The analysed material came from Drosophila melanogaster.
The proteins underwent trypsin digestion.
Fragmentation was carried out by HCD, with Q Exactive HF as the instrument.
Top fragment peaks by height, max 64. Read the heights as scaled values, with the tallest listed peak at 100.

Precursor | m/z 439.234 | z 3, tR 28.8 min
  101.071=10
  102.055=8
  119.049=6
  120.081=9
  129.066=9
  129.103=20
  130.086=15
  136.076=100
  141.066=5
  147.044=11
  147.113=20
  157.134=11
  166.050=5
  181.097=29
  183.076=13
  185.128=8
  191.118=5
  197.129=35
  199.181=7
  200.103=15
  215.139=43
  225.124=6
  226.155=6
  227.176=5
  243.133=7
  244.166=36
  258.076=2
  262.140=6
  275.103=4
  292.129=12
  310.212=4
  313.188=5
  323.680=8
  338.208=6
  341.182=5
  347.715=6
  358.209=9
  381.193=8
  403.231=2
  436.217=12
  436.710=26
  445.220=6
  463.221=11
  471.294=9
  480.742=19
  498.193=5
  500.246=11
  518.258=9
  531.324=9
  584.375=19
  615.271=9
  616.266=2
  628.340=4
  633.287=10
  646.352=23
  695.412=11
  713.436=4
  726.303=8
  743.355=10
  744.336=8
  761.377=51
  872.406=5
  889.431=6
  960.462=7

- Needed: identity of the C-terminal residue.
  K = lysine.

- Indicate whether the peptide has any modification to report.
  Yes, the peptide has deamidation on N6.

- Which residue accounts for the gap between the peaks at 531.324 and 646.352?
  The interval measures 115.028 and matches aspartate (D), residue mass 115.027.

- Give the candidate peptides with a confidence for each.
  1. ELIAQN[+0.9840]DRLDK	99%

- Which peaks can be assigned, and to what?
  - y1, 147.113
- y2, 262.140
- y4, 531.324
- y5, 646.352
- y5(2+), 323.680
- y6, 761.377
- y6(2+), 381.193
- y7, 889.431
- y7(2+), 445.220
- y8(2+), 480.742
- b2, 243.133
- y1-H2O, 129.103
- y1-NH3, 130.086
- y5-H2O, 628.340
- y7-NH3, 872.406
- y7-H2O(2+), 436.217
- y7-NH3(2+), 436.710
- b2-H2O, 225.124
- b3-H2O, 338.208
- a1, 102.055
- a2, 215.139
- internal-IAQ, 313.188
- internal-N[+0.9840]DRL, 500.246
- imm. Q, 101.071